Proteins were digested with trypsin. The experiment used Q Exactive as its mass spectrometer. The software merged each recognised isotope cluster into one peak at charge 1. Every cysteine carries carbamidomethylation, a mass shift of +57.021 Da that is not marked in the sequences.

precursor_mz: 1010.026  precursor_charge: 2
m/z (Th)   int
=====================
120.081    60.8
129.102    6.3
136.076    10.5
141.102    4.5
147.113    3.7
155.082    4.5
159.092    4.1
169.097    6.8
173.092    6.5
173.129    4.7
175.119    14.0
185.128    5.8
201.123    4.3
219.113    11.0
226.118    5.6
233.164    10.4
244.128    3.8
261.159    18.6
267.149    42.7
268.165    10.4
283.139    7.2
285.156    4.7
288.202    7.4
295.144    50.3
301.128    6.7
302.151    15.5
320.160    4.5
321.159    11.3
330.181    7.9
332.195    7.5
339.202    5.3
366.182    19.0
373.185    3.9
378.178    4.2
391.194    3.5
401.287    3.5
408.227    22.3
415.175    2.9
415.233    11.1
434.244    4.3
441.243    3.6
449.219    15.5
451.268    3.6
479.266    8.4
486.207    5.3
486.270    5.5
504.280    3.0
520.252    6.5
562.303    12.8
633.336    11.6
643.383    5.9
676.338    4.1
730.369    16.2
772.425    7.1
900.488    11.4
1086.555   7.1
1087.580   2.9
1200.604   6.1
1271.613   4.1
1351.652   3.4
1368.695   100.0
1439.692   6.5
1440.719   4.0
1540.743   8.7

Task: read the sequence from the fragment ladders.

Precursor at m/z 1010.026 and 2+, hence neutral mass 2018.037 Da.

y series | from C-terminus | start H2O + H+ (19.018):
y1 175.119: +156.101 = R
y2 288.202: +113.083 = L/I
y3 401.287: +113.085 = L/I
y5 643.383: +242.096 = a gap consistent with N + Q
y6 772.425: +129.042 = E
y7 900.488: +128.063 = Q
y8 1086.555: +186.067 = W
y9 1200.604: +114.049 = N
y11 1368.695: +168.091 = a gap consistent with A + P
From the end of the y ladder to the whole peptide (MH+): 650.35 = an unread stretch

Take a proton (1.007) as the start and read the b series from the N-terminus:
b2 295.144: +294.137 = a mass that would fit F + F
b3 408.227: +113.083 = L/I
b4 479.266: +71.039 = A

Given the precursor mass, the b ion at 479.266 and the y ion at 1368.695 break bonds that are 172.09 apart: a gap consistent with A + T

Partial sequence: [294.137]LA[172.09][168.091]NWQE[242.096]LLR. Mass does not tell L from I, so L stands for either.

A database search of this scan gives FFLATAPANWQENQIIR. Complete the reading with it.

294.137 = FF (calculated 294.137)
172.09 = TA (calculated 172.085)
168.091 = PA (calculated 168.090)
242.096 = NQ (calculated 242.102)
Whole peptide: calculated 2018.037 Da, measured 2018.037.

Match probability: 0.99
Identified fragments: 120.08 -> Imm-F, 141.10 -> internal AP-CO, 155.08 -> internal AT-H2O, 159.09 -> Imm-W, 169.10 -> internal AP, 173.09 -> internal AT, 175.12 -> y1, 185.13 -> internal LA, 226.12 -> internal ATA-H2O, 233.16 -> internal FL-CO, 244.13 -> internal ATA, 261.16 -> internal FL, 267.15 -> a2, 283.14 -> internal PAN, 288.20 -> y2, 295.14 -> b2, 301.13 -> internal NW, 332.20 -> internal FLA, 401.29 -> y3, 408.23 -> b3, 451.27 -> a4, 479.27 -> b4, 562.30 -> b5-H2O, 633.34 -> b6-H2O, 643.38 -> y5, 676.34 -> y11-NH3++, 772.43 -> y6, 900.49 -> y7, 1086.56 -> y8, 1200.60 -> y9, 1351.65 -> y11-NH3, 1368.70 -> y11